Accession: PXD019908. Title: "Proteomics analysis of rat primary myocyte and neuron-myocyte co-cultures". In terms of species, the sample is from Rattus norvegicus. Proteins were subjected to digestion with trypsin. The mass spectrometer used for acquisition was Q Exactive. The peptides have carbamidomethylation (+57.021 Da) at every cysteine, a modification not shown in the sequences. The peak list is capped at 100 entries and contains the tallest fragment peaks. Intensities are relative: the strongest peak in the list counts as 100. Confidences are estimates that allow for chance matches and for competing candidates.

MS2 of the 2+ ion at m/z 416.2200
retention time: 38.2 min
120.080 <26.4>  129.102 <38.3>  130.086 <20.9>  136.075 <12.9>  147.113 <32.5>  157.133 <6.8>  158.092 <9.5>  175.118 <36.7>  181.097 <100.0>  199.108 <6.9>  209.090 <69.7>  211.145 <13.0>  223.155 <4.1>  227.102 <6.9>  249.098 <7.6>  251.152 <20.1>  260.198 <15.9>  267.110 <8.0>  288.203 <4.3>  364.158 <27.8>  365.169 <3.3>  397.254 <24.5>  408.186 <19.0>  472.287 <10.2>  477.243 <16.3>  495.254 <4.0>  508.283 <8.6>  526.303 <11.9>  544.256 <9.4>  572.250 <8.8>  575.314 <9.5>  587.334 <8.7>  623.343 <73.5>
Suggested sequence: (pyro)-QPPEHLK
Est. probability: 99%
Modified residues: cyclisation to pyroglutamate on the N-terminus; Chemical formula: C38H58N10O11; Theoretical neutral mass: 830.4287 Da; Mass error: -3.9 ppm; Matched intensity: 70%; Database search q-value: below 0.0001; Protein match: NADH dehydrogenase [ubiquinone] iron-sulfur protein 3, mitochondrial (Ndufs3, D3ZG43); Protein's organism: Rattus norvegicus; Stretches of unproven order: Q1-P2
Interpreted peaks: 129.102 [y1-18], 130.086 [y1-17], 147.113 [y1], 181.097 [a2], 199.108 [internal-PE-28], 209.090 [b2], 223.155 [internal-HL-28], 227.102 [internal-PE], 249.098 [internal-EH-18], 251.152 [internal-HL], 260.198 [y2], 267.110 [internal-EH], 397.254 [y3], 477.243 [internal-PEHL], 508.283 [y4-18], 526.303 [y4], 572.250 [b5], 623.343 [y5]